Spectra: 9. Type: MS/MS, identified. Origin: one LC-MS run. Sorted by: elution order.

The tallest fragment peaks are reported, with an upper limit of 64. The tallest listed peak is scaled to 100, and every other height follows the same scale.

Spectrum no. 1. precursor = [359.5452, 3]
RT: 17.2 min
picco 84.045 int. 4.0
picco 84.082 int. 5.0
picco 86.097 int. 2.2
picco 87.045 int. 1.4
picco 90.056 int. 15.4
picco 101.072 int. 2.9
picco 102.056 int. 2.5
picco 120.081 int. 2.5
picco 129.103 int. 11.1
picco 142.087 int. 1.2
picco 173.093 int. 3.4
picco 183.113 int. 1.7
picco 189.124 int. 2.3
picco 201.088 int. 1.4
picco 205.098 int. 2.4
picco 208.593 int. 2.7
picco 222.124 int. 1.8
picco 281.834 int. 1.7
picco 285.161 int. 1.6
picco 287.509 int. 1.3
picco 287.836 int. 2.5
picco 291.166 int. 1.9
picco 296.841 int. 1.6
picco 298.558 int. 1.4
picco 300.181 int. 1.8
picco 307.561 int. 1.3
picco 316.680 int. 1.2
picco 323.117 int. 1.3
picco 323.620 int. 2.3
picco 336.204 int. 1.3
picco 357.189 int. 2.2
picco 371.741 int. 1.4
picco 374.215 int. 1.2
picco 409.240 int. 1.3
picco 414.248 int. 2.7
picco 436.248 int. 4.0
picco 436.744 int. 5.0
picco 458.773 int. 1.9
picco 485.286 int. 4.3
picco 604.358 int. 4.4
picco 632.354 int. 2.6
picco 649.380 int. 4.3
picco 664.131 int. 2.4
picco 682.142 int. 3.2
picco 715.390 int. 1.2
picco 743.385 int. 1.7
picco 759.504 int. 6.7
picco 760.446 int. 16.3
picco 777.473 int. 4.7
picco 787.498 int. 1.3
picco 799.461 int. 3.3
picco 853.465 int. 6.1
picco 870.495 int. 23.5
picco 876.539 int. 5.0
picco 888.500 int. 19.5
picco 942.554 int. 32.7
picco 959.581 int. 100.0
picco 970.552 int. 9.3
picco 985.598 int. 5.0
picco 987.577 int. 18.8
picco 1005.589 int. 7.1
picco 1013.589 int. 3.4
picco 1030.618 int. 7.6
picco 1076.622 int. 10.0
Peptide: AERKFKQVA
Reliability: confident
Modifications: none | Backbone bonds with an ion: 8 of 8 | From protein: DnaJ homolog subfamily B member 6 (DNAJB6, O75190) | Residues: 42-50 | Order not fixed by the main ion series: none
Fragment assignments:
959.581: a8
870.495: b7-H2O
888.500: b7
987.577: b8
760.446: b6
90.056: y1
1076.622: p
970.552: b8-NH3
1005.589: y8
84.082: imm. K-NH3
876.539: y7
604.358: a5
485.286: b4
84.045: imm. E-H2O
436.248: b7-NH3^2
173.093: a2
101.072: imm. Q
414.248: internal ERK
632.354: b5
120.081: imm. F
102.056: imm. E
189.124: y2
357.189: b3
201.088: b2
316.680: b5^2

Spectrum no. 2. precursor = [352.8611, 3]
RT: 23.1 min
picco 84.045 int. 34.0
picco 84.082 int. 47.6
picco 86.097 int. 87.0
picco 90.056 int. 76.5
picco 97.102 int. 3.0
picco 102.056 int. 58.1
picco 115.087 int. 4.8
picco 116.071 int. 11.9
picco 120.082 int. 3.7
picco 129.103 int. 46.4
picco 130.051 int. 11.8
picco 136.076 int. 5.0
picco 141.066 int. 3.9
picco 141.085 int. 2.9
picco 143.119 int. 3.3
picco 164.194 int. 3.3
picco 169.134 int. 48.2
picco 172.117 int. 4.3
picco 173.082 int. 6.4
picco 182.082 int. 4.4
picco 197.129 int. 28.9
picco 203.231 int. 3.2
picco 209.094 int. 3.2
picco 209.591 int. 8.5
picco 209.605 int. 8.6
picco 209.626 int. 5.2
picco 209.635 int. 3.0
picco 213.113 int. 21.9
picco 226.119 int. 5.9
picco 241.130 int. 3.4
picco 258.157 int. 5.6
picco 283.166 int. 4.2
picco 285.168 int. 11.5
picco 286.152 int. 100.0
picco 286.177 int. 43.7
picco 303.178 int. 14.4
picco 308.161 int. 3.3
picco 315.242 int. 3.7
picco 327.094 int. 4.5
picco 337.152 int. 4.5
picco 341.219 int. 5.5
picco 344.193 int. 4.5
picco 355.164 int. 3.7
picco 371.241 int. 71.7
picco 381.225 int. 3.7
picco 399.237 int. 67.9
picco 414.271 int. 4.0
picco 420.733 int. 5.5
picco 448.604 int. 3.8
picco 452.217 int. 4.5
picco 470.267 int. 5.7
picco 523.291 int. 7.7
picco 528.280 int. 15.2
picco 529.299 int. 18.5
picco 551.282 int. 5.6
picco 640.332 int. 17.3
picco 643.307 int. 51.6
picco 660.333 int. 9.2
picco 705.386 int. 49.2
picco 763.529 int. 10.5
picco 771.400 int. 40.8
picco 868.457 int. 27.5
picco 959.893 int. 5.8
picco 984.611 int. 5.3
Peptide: REIEDKPVA
Reliability: confident
Modifications: none | Backbone bonds with an ion: 7 of 8 | From protein: Nesprin-1 (SYNE1, Q8NF91) | Residues: 5759-5767 | Order not fixed by the main ion series: R1-E2
Fragment assignments:
286.152: b2
86.097: imm. L/I
90.056: y1
371.241: a3
399.237: b3
102.056: imm. E
643.307: b5
169.134: internal PV-CO
84.082: imm. K-NH3
286.177: y3
771.400: b6
84.045: imm. E-H2O
197.129: internal PV
868.457: b7
529.299: y5
640.332: y6-H2O
528.280: b4
258.157: a2
414.271: y4
381.225: b3-H2O

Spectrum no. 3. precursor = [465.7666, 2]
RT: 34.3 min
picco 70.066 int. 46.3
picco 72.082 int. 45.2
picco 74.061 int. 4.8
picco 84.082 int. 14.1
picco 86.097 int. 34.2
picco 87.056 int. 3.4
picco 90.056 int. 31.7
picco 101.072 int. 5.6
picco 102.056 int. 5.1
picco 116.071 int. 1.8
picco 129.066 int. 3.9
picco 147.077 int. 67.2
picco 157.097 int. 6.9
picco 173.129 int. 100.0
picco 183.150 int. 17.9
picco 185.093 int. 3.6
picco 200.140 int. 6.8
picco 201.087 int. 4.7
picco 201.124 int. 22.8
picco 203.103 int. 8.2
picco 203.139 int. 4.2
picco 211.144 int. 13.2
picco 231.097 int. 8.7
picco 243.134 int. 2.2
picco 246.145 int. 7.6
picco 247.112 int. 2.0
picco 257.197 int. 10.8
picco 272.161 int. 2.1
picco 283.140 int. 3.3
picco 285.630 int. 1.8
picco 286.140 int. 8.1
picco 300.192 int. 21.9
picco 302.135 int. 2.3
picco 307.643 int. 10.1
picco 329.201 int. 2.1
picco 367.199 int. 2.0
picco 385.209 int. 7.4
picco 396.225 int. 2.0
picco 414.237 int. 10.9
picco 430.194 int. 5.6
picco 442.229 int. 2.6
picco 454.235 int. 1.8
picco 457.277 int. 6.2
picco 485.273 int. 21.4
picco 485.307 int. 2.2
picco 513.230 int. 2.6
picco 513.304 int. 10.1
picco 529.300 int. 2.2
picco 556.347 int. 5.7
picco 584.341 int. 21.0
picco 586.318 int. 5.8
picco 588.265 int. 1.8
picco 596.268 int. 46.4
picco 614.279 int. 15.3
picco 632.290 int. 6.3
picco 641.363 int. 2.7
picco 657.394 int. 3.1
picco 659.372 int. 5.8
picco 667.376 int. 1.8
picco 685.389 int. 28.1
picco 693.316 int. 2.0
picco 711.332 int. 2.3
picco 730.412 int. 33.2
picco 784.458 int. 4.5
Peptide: SIAKEGVVGA
Reliability: confident
Modifications: none | Backbone bonds with an ion: 7 of 9 | From protein: Gamma-synuclein (SNCG, O76070) | Residues: 9-18 | Order not fixed by the main ion series: S1-I2, K4-E5
Fragment assignments:
173.129: a2
147.077: y2
72.082: imm. V
86.097: imm. L/I
730.412: y8
90.056: y1
685.389: b7
201.124: b2
84.082: imm. K-NH3
414.237: internal KEGV
286.140: internal EGV
246.145: y3
385.209: internal EGVV
157.097: internal GV
200.140: internal AK
586.318: b6
659.372: y7
102.056: imm. E
784.458: b8
129.066: y2-H2O
657.394: a7
641.363: y7-H2O
529.300: b5
272.161: b3
667.376: b7-H2O
Probably mixed in: TEAQTTPLA, charge 2, m/z 466.24; its peaks: y2 203.139, b2 231.097, y3 300.192, b3 302.135, b4 430.194, b6 632.290

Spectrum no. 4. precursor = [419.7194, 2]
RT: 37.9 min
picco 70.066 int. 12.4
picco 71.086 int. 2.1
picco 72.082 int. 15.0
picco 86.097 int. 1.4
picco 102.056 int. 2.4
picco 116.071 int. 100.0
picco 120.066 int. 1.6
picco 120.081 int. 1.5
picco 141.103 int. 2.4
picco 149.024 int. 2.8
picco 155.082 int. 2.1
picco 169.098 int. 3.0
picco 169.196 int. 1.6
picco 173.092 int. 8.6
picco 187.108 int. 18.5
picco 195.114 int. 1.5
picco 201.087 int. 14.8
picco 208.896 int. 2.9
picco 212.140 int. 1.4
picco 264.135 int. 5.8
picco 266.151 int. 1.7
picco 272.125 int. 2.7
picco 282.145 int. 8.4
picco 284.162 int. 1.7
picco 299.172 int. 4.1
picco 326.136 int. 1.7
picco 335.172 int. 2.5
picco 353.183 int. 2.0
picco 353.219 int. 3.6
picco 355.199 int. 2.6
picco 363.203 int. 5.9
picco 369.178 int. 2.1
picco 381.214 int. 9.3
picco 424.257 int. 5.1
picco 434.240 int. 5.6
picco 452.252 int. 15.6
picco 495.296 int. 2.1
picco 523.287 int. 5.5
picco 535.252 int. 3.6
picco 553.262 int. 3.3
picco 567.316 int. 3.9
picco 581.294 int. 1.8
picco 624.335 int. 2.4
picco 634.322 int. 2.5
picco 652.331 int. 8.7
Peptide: AEAPPSVAP
Reliability: confident
Modifications: none | Backbone bonds with an ion: 6 of 8 | From protein: Protein Daple (CCDC88C, Q9P219) | Residues: 1760-1768 | Order not fixed by the main ion series: A1-E2, P5-S6
Fragment assignments:
116.071: y1
187.108: y2
452.252: y5-H2O
72.082: imm. V
201.087: b2
70.066: imm. P
381.214: internal PPSV
652.331: b7
173.092: a2
282.145: internal PPS
264.135: internal PPS-H2O
567.316: y6
535.252: b6-H2O
553.262: b6
169.098: y2-H2O
272.125: b3
355.199: y4-H2O
634.322: b7-H2O
624.335: a7
102.056: imm. E
369.178: b4
353.183: internal APPS
266.151: internal APP
284.162: internal PSV
195.114: internal PP

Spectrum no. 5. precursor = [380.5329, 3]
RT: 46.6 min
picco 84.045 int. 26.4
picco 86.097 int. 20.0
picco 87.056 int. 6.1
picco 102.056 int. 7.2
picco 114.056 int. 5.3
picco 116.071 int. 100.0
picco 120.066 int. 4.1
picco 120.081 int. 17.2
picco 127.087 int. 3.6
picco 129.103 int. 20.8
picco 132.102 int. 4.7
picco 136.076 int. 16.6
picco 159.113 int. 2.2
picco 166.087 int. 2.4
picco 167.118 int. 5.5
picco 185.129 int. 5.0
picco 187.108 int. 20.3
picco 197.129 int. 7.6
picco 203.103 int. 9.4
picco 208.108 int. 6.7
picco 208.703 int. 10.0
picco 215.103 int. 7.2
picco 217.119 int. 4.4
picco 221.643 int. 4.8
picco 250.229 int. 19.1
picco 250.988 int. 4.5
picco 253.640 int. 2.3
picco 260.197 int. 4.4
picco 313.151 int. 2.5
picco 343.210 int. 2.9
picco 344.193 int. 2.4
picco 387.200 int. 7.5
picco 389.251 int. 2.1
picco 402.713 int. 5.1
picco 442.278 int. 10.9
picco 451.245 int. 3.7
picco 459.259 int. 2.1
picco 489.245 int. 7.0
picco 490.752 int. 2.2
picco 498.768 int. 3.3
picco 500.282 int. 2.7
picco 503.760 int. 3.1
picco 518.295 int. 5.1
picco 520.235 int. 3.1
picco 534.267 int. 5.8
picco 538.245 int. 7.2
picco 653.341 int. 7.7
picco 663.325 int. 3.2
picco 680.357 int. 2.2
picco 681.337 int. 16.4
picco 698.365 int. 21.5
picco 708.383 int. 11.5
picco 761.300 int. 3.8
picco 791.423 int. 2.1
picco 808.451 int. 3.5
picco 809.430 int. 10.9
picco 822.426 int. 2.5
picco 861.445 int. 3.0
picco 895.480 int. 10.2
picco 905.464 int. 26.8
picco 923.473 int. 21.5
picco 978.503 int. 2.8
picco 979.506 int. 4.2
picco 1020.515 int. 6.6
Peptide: TERFFKNTP
Reliability: confident
Modifications: none | Backbone bonds with an ion: 6 of 8 | From protein: Eukaryotic translation initiation factor 3 subunit L (EIF3L, Q9Y262) | Residues: 103-111 | Order not fixed by the main ion series: T1-R3
Fragment assignments:
116.071: y1
905.464: b7-H2O
84.045: imm. E-H2O
923.473: b7
120.081: imm. F
681.337: b5
809.430: b6
895.480: a7
203.103: a2
653.341: a5
387.200: b3
102.056: imm. E
1020.515: y8-H2O
87.056: imm. N
534.267: b4
217.119: y2
451.245: internal RFF
663.325: b5-H2O
503.760: b8-H2O^2
313.151: y3-H2O
344.193: internal KNT
459.259: y4
791.423: b6-H2O

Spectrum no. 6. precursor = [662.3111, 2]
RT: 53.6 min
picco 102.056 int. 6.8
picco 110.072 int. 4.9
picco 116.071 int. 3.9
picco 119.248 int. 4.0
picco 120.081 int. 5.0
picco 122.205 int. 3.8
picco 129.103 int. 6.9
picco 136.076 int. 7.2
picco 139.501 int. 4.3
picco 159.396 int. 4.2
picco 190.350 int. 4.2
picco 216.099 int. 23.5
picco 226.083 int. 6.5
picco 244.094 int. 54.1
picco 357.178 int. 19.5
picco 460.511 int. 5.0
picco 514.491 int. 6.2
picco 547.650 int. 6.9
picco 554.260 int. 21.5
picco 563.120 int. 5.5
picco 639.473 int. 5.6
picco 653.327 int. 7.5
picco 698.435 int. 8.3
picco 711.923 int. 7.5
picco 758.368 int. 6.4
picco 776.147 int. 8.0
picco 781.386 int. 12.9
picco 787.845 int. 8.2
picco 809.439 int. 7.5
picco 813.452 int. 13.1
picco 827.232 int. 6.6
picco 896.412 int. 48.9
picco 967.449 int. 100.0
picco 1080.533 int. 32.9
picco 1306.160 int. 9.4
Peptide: NEIADQVSREY
Reliability: confident
Modifications: none | Backbone bonds with an ion: 6 of 10 | From protein: Intraflagellar transport protein 172 homolog (IFT172, Q9UG01) | Residues: 664-674 | Order not fixed by the main ion series: N1-E2, S8-Y11
Fragment assignments:
967.449: y8
244.094: b2
896.412: y7
1080.533: y9
216.099: a2
554.260: y4
357.178: b3
781.386: y6
653.327: y5
136.076: imm. Y
102.056: imm. E
226.083: b2-H2O

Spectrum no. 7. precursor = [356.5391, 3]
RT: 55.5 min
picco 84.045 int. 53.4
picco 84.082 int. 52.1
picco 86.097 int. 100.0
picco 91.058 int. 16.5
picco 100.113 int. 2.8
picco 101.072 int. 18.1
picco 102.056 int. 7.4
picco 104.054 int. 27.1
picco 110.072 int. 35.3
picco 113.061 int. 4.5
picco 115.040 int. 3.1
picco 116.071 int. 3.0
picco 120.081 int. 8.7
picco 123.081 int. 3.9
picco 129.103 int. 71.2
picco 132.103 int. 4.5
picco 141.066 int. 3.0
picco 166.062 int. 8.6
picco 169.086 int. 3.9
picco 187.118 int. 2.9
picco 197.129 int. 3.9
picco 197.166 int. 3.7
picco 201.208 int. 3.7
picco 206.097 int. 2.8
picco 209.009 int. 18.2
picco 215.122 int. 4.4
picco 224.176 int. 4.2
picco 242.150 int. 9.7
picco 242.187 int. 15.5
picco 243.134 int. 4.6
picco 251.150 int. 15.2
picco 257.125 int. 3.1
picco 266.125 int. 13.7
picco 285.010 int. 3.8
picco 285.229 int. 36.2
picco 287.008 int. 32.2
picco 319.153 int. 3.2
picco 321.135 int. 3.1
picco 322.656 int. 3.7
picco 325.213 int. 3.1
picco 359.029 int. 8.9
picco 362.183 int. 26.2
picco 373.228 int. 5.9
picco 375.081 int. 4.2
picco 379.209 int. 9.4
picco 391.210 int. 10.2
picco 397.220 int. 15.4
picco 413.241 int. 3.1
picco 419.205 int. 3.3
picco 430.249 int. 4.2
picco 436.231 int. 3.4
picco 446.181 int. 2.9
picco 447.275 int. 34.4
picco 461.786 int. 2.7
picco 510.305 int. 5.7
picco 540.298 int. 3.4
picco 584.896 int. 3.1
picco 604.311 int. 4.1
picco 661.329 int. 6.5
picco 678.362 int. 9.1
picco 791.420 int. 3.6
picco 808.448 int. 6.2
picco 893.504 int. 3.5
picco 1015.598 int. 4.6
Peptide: KLMGQIHQL
Reliability: confident
Modifications: none | Backbone bonds with an ion: 7 of 8 | From protein: Golgin subfamily A member 5 (GOLGA5, Q8TBA6) | Residues: 484-492 | Order not fixed by the main ion series: K1-L2
Fragment assignments:
86.097: imm. L/I
84.045: imm. Q-NH3
84.082: imm. K-NH3
110.072: imm. H
104.054: imm. M
101.072: imm. Q
242.187: b2
397.220: y3
242.150: y2-H2O
379.209: y3-H2O
678.362: y6-NH3
808.448: b7
373.228: b3
510.305: y4
243.134: y2-NH3
132.103: y1
224.176: b2-H2O
430.249: b4
791.420: b7-NH3
540.298: b5-H2O
436.231: internal GQIH
187.118: b3^2

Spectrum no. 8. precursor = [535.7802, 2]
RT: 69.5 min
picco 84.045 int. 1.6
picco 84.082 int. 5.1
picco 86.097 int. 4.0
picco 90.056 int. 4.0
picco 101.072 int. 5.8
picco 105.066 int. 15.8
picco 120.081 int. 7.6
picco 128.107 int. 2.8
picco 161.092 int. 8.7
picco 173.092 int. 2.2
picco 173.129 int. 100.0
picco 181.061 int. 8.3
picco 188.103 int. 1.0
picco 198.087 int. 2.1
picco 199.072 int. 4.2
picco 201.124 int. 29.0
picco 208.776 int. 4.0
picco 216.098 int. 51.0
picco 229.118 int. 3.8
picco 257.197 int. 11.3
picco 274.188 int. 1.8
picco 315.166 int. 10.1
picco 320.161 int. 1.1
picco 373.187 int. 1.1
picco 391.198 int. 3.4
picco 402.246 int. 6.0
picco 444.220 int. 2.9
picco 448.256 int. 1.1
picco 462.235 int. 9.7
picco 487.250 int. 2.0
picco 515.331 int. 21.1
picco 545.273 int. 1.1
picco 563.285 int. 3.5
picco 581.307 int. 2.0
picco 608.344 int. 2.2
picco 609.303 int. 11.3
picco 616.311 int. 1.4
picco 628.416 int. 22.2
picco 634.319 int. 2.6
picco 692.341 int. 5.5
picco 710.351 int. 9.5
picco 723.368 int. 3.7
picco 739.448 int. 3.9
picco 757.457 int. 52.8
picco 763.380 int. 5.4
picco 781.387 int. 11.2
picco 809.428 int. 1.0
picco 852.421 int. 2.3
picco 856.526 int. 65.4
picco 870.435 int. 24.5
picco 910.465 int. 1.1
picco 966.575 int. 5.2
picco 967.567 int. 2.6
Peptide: TVFDKAFTAA
Reliability: confident
Modifications: none | Backbone bonds with an ion: 6 of 9 | From protein: Mucin-16 (MUC16, Q8WXI7) | Residues: 6385-6394 | Order not fixed by the main ion series: T1-V2, K5-F7
Fragment assignments:
173.129: a2
201.124: b2
870.435: y8
462.235: y5-H2O
161.092: y2
120.081: imm. F
84.082: imm. K-NH3
90.056: y1
723.368: y7
391.198: y4-H2O
852.421: y8-H2O
608.344: y6
448.256: internal KAFT
320.161: internal AFT
910.465: b8
809.428: b7
Probably mixed in: SQVEILQRV, charge 2, m/z 536.31; its peaks: b2 216.098, y2 274.188, b3 315.166, y3 402.246, y4 515.331, y5 628.416, y6 757.457, y7 856.526

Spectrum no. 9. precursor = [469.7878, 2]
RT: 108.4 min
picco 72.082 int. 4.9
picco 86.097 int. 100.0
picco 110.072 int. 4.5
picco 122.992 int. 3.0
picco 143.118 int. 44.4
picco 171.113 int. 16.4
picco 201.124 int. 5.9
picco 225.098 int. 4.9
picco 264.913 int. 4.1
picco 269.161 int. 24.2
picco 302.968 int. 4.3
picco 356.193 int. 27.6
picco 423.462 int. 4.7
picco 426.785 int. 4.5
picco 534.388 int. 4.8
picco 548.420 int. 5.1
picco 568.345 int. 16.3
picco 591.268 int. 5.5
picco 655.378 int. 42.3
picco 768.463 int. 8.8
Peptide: GIISVISHL
Reliability: fairly confident
Also possible: GLISVLHIS (doubtful)
More than one peptide fits the precursor and some of the fragments.
Modifications: none | Backbone bonds with an ion: 5 of 8 | From protein: Transmembrane domain-containing protein TMIGD3 (TMIGD3, P0DMS9) | Residues: 224-232 | Order not fixed by the main ion series: G1-I2, V5-I6, H8-L9
Fragment assignments (best match):
86.097: imm. L/I
143.118: a2
655.378: y6
356.193: y3
269.161: y2
171.113: b2
568.345: y5
768.463: y7
201.124: internal IS
225.098: internal SH
72.082: imm. V
110.072: imm. H

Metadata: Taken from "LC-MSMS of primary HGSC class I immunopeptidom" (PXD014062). The material is from Homo sapiens. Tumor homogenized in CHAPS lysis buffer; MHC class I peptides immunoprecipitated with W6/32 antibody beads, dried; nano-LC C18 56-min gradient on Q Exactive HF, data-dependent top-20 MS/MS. Recorded for this sample: material: ovarian tumor tissue; clinical group: high-grade serous ovarian carcinoma; extract: MHC class I immunoprecipitated peptides (W6/32). Measurement was carried out with no protease digestion. Acquisition was done on Q Exactive HF.